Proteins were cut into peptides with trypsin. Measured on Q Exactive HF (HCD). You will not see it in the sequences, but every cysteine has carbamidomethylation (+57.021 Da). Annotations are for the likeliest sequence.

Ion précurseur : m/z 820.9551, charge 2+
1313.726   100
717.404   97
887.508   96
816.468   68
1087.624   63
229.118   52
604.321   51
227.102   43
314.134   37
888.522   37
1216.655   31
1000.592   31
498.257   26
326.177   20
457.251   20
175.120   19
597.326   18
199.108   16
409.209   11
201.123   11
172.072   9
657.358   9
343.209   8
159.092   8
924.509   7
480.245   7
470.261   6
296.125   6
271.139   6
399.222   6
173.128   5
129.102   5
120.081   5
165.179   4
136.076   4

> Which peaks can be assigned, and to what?
| m/z | ion |
|---|---|
| 175.120 | y1+ |
| 343.209 | y3+ |
| 457.251 | y4+ |
| 604.321 | y5+ |
| 717.404 | y6+ |
| 816.468 | y7+ |
| 887.508 | y8+ |
| 1000.592 | y9+ |
| 1087.624 | y10+ |
| 1216.655 | y11+ |
| 1313.726 | y12+ |
| 657.358 | y12++ |
| 229.118 | b2+ |
| 924.509 | b9+ |
| 326.177 | y3-NH3+ |
| 201.123 | a2+ |
| 199.108 | PE-CO internal |
| 227.102 | PE internal |
| 296.125 | PES-H2O internal |
| 314.134 | PES internal |
| 498.257 | PESLA internal |
| 597.326 | PESLAV internal |
| 120.081 | immonium F |

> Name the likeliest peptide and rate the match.
IDVPESLAVLFNPAR
Reliability: 0.99